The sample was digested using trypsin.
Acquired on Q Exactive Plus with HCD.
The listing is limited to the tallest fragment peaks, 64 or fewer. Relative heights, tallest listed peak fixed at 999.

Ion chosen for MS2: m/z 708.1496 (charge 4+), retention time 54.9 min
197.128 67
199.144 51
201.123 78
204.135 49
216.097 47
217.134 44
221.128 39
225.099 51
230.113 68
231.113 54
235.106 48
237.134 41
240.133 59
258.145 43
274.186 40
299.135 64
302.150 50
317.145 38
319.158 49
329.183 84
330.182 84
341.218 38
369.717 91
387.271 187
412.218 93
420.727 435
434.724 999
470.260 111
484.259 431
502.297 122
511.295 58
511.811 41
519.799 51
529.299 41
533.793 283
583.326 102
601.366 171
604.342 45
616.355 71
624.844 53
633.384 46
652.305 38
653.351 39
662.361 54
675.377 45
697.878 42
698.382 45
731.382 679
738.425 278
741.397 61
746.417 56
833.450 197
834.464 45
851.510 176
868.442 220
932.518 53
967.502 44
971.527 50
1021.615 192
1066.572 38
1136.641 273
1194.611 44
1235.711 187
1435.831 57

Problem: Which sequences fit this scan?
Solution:
- RFQLADHVVVTGASLVN[Deamidated]GLLHVDLVR: 99%

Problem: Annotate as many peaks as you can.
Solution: 274.19: y2 +VR; 387.27: y3 +L; 502.30: y4 +D; 601.37: y5 +V; 738.43: y6 +H; 369.72: y6(2+); 851.51: y7 +L; 1021.62: y9 +GL; 1136.64: y10 +N[Deamidated]; 1235.71: y11 +V; 1435.83: y13 +SL; 616.36: b5; 731.38: b6 +D; 868.44: b7 +H; 434.72: b7(2+); 967.50: b8 +V; 484.26: b8(2+); 1066.57: b9 +V; 533.79: b9(2+); 583.33: b10(2+) +V; 662.36: b12(2+) +TG; 697.88: b13(2+) +A; 741.40: b14(2+) +S; 624.84: b11-18(2+); 653.35: b12-18(2+); 199.14: internal VV; 201.12: internal VT; 216.10: internal GAS; 230.11: internal TGA; 237.13: internal HV; 240.13: internal VTG-18; 258.15: internal VTG; 317.15: internal TGAS; 329.18: internal VTGA; 698.38: b13(2+) 13C